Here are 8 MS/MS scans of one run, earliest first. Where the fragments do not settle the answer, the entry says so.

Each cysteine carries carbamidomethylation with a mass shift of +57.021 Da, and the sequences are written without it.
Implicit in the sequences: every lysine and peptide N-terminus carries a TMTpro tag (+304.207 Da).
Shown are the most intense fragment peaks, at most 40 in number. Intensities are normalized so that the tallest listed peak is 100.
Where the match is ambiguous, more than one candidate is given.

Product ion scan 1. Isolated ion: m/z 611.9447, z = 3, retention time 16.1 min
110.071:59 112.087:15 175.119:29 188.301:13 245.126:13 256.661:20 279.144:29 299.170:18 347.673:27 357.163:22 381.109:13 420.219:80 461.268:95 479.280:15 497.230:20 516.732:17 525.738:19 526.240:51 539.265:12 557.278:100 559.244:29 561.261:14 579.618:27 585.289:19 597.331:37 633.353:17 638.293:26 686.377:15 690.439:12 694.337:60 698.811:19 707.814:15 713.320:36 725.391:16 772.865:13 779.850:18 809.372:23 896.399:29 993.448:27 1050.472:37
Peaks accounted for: 175.119 -> y1+ +R; 420.219 -> y4+ +SAS; 557.278 -> y5+ +H; 279.144 -> y5++; 694.337 -> y6+ +H; 347.673 -> y6++; 809.372 -> y7+ +D; 896.399 -> y8+ +S; 993.448 -> y9+ +P; 497.230 -> y9++; 1050.472 -> y10+ +G; 525.738 -> y10++; 561.261 -> y11++ +A; 638.293 -> y13++ +PG; 559.244 -> b2+ +SS(+79.97); 713.320 -> b4+ +PG; 707.814 -> b11++; 245.126 -> y2-NH3+; 539.265 -> y5-H2O+; 516.732 -> y10-H2O++; 461.268 -> b2-H3PO4+; 686.377 -> b5-H3PO4+; 698.811 -> b11-H2O++; 110.071 -> imm. H; 112.087 -> imm. R-NH3
Shortlist:
#1 SS(+79.97)PGAGPSDHHSASR, 95%
Calculated mass: 1832.8127 Da; Error: -0.3 ppm; Intensity explained: 73%; Source protein: Lysine-specific demethylase 2A (KDM2A, Q9Y2K7); Location: 739-753; Species: Homo sapiens; Observed mass: 1832.812 Da; Residues the ladder does not order: S1-S2, P3-G4, S12-S14

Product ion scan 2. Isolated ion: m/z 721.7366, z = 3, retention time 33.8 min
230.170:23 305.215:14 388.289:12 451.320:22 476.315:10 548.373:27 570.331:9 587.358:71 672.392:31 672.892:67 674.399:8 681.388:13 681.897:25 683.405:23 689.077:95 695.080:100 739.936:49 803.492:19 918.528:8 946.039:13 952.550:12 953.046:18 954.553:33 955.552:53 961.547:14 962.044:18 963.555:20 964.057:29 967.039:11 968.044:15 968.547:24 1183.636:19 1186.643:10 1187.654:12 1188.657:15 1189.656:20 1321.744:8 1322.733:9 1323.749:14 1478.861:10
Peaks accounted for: 451.320 -> y1+ +K; 548.373 -> y2+ +P; 803.492 -> y5+ +PGT; 1478.861 -> y11+; 739.936 -> y11++; 587.358 -> b3-H3PO4+; 689.077 -> p-H3PO4+++; 305.215 -> cleaved tag
Shortlist:
#1 GRS(+79.97)PPERPVPGTPK, 90%
Calculated mass: 2162.1858 Da; Error: +1.0 ppm; Intensity explained: 31%; Source protein: Microtubule cross-linking factor 1 (MTCL1, Q9Y4B5); Location: 304-317; Species: Homo sapiens; Observed mass: 2162.188 Da; Residues the ladder does not order: G1-S3, P4-V9, P10-T12

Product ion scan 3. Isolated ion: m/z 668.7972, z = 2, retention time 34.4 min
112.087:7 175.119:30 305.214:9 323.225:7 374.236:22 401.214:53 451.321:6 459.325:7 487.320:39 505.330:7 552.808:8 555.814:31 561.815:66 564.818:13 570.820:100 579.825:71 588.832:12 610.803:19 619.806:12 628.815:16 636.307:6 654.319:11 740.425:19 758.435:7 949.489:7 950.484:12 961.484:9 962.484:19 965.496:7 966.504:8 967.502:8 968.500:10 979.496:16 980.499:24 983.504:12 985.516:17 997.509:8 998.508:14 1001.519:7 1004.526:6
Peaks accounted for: 175.119 -> y1+ +R; 401.214 -> y3+ +PE; 654.319 -> y6-H3PO4+; 487.320 -> b2-H3PO4+; 619.806 -> p-H3PO4++; 112.087 -> imm. R-NH3; 305.214 -> cleaved tag
Shortlist:
#1 S(+79.97)LPSS(+79.97)PER, 80%
#2 S(+79.97)LPS(+79.97)SPER, 10%
The doubt is over which residue is modified.
Source protein: Protein phosphatase 1 regulatory subunit 3D (PPP1R3D, O95685); Location: 74-81; Species: Homo sapiens; Observed mass: 1335.580 Da

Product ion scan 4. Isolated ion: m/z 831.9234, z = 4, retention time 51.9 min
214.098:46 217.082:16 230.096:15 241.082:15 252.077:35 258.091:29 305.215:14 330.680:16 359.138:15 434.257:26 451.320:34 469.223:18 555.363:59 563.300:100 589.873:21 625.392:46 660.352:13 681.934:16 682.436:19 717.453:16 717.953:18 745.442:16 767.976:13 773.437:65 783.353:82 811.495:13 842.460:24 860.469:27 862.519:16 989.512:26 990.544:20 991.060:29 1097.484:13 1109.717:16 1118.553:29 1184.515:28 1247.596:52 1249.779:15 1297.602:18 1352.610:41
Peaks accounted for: 451.320 -> y1+ +K; 1109.717 -> y4+ +PEK; 555.363 -> y4++; 434.257 -> b1+ +E; 563.300 -> b2+ +E; 660.352 -> b3+ +P; 773.437 -> b4+ +L; 860.469 -> b5+ +S; 989.512 -> b6+ +E; 1118.553 -> b7+ +E; 1247.596 -> b8+ +E; 589.873 -> y5-H3PO4++; 1249.779 -> y6-H3PO4+; 625.392 -> y6-H3PO4++; 681.934 -> y7-H3PO4++; 717.453 -> y8-H3PO4++; 767.976 -> y9-H3PO4++; 811.495 -> y10-H3PO4++; 842.460 -> b5-H2O+; 745.442 -> a4+; 217.082 -> int. SE; 230.096 -> int. PC-CO; 258.091 -> int. PC; 359.138 -> int. PCT; 305.215 -> cleaved tag; 682.436 -> y7-H3PO4++ isotope; 717.953 -> y8-H3PO4++ isotope
Shortlist:
#1 EEPLSEEEPCTSTAIAS(+79.97)PEKK, 99%
Calculated mass: 3323.6666 Da; Error: -0.6 ppm; Intensity explained: 67%; Source protein: Nucleolar protein 58 (NOP58, Q9Y2X3); Location: 498-518; Species: Homo sapiens; Observed mass: 3323.664 Da; Residues the ladder does not order: P9-S17, P18-K20

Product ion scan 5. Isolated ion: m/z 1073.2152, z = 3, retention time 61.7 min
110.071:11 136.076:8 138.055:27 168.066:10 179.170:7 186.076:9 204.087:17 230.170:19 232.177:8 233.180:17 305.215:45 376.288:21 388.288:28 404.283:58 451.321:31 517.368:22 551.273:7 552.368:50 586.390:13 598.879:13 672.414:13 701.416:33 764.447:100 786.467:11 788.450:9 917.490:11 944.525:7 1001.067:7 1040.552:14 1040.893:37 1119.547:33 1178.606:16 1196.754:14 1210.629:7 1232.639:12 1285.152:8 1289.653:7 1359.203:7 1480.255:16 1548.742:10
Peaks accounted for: 451.321 -> y1+ +K; 552.368 -> y2+ +T; 764.447 -> y4+ +PD; 1196.754 -> y5+ +K; 598.879 -> y5++; 672.414 -> y6++ +F; 786.467 -> y8++ +VE; 944.525 -> y12++; 1001.067 -> y13++ +I; 404.283 -> b1+ +V; 517.368 -> b2+ +I; 586.390 -> b3-H3PO4+; 701.416 -> b4-H3PO4+; 788.450 -> b5-H3PO4+; 917.490 -> b6-H3PO4+; 1119.547 -> b8-H3PO4+; 1232.639 -> b9-H3PO4+; 1289.653 -> b10-H3PO4+; 1548.742 -> b13-H3PO4+; 1178.606 -> b17-H3PO4++; 376.288 -> a1+; 1040.552 -> p-H3PO4+++; 305.215 -> cleaved tag; 1040.893 -> p-H3PO4+++ isotope
Shortlist:
#1 VIS(+79.97)DSESDIGGSDVEFKPDTK, 85%
#2 VISDS(+79.97)ESDIGGSDVEFKPDTK, 10%
The doubt is over which residue is modified.
Calculated mass: 3216.6261 Da; Error: -0.7 ppm; Intensity explained: 74%; Source protein: DNA mismatch repair protein Msh6 (MSH6, P52701); Location: 250-270; Species: Homo sapiens; Observed mass: 3216.624 Da; Residues the ladder does not order: S3-D8, G10-D13, V14-E15, P18-D19

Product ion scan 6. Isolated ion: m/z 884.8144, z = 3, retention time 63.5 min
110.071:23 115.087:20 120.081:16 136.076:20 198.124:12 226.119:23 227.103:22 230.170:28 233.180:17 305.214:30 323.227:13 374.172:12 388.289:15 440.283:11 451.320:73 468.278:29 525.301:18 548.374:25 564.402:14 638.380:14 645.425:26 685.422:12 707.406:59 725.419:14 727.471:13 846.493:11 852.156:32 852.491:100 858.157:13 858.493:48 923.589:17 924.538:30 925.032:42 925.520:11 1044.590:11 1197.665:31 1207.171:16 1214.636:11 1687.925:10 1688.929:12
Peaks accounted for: 451.320 -> y1+ +K; 564.402 -> y2+ +L; 727.471 -> y3+ +Y; 923.589 -> y5+ +PV; 924.538 -> y14++; 468.278 -> b1+ +Y; 525.301 -> b2+ +G; 638.380 -> b3+ +L; 707.406 -> b4-H3PO4+; 440.283 -> a1+; 852.156 -> p-H3PO4+++; 136.076 -> imm. Y; 305.214 -> cleaved tag; 925.032 -> y14++ isotope
Shortlist:
#1 YGLS(+79.97)PGPVTESTRPVYLK, 65%
#2 YGLSPGPVTES(+79.97)TRPVYLK, 10%
#3 YGLSPGPVT(+79.97)ESTRPVYLK, 5%
#4 none of these, 20%
The doubt is over which residue is modified.
Source protein: Inner nuclear membrane protein Man1 (LEMD3, Q9Y2U8); Location: 24-41; Species: Homo sapiens; Observed mass: 2651.421 Da

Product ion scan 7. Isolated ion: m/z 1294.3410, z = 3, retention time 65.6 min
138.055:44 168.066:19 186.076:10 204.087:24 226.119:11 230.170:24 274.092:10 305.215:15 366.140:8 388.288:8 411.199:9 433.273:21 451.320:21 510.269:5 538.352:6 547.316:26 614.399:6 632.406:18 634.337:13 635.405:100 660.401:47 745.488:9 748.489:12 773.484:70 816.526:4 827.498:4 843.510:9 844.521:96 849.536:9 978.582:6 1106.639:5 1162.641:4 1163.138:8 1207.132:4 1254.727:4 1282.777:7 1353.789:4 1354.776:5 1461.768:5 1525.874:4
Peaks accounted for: 451.320 -> y1+ +K; 538.352 -> y2+ +S; 635.405 -> y3+ +P; 748.489 -> y4+ +L; 849.536 -> y5+ +T; 978.582 -> y6+ +E; 1106.639 -> y7+ +Q; 843.510 -> y9++ +FK; 433.273 -> b1+ +Q; 547.316 -> b2+ +N; 660.401 -> b3+ +L; 773.484 -> b4+ +L; 844.521 -> b5+ +A; 1353.789 -> b10+; 827.498 -> b5-NH3+; 632.406 -> a3+; 745.488 -> a4+; 816.526 -> a5+; 226.119 -> int. PQ; 411.199 -> int. APQN; 510.269 -> int. PQNAV; 305.215 -> cleaved tag
Shortlist:
#1 QNLLAPQNAVSS(+79.97)EETNDFKQETLPSK, 40%
#2 QNLLAPQNAVS(+79.97)SEETNDFKQETLPSK, 35%
#3 QNLLAPQNAVSSEET(+79.97)NDFKQETLPSK, 20%
The doubt is over which residue is modified.
Source protein: Osteopontin (SPP1, P10451); Location: 52-77; Species: Homo sapiens; Observed mass: 3880.001 Da

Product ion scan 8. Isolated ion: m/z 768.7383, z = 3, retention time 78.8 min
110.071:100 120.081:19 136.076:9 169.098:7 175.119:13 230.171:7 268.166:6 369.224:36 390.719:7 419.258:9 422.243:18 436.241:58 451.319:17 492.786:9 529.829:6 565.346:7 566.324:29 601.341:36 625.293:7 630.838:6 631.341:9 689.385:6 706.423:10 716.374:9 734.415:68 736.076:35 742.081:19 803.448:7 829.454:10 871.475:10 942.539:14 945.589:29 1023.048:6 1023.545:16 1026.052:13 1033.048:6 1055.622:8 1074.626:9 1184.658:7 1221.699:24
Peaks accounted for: 175.119 -> y1+ +R; 601.341 -> y5+; 716.374 -> y6+ +D; 829.454 -> y7+ +L; 942.539 -> y8+ +L; 1055.622 -> y9+ +L; 1184.658 -> y10+ +E; 625.293 -> b7++; 390.719 -> b4-H3PO4++; 689.385 -> b9-H3PO4++; 803.448 -> b11-H3PO4++; 736.076 -> p-H3PO4+++; 136.076 -> imm. Y
Shortlist:
#1 YSRS(+79.97)LEELLLDANQLR, 50%
#2 YS(+79.97)RSLEELLLDANQLR, 50%
The doubt is over which residue is modified.
Source protein: Protein scribble homolog (SCRIB, Q14160); Location: 34-49; Species: Homo sapiens; Observed mass: 2303.193 Da

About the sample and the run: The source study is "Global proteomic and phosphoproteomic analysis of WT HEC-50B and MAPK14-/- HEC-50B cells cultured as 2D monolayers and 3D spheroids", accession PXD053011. Sample source (organism): Homo sapiens. Enzyme: trypsin. Recorded with HCD fragmentation (instrument: Orbitrap Exploris 480).